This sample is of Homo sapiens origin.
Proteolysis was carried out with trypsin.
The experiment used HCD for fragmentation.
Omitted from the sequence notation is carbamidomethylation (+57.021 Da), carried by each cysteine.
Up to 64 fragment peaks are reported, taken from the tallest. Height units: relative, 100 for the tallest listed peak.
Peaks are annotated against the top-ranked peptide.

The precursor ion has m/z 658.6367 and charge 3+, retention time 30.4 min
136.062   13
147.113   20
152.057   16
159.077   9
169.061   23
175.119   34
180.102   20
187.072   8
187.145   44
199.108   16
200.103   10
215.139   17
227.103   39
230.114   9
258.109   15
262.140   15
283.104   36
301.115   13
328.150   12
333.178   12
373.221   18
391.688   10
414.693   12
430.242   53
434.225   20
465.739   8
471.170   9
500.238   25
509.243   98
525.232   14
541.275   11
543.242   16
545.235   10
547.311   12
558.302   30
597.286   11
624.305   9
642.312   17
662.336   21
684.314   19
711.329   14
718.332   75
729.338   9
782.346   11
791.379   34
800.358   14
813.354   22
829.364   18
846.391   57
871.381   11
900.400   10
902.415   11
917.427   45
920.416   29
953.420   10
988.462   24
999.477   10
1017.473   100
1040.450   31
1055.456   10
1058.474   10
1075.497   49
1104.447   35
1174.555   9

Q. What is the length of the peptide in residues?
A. 20 residues.

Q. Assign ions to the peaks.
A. 175.12 is y1, 373.22 is y3, 430.24 is y4, 558.30 is y5, 718.33 is y6, 846.39 is y7, 917.43 is y8, 988.46 is y9, 1075.50 is y10, 258.11 is b3, 541.28 is y5-NH3, 829.36 is y7-NH3, 414.69 is y7-H2O 2+, 900.40 is y8-NH3, 1058.47 is y10-NH3, 230.11 is a3, 328.15 is int. PET, 543.24 is int. PETGSA

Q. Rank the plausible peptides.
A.
1. GAEPETGSAVSAAQCQGPTR (0.99)
Probable co-eluting peptide: EGNPEEDLTADK (2+), giving 147.11 is y1, 187.07 is b2, 262.14 is y2, 301.12 is b3, 333.18 is y3, 434.23 is y4, 547.31 is y5, 662.34 is y6, 791.38 is y7, 1017.47 is y9